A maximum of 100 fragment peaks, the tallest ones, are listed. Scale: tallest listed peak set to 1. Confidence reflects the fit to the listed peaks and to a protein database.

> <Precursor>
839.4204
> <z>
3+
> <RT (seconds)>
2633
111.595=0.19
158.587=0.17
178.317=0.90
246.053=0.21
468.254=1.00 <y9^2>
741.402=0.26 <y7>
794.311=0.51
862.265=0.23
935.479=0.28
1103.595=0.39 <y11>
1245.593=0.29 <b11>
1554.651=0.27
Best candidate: QSYRQPSTPAEPAPAPPPGDSLPR
Est. probability: 60%
Next best: other, probability 40%
Observed mass: 2515.239 Da

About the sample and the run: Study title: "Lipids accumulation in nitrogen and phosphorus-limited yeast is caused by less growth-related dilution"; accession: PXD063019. Organisms in this study: Yarrowia lipolytica and Rhodotorula toruloides. The protease used was trypsin. Fragmentation = HCD.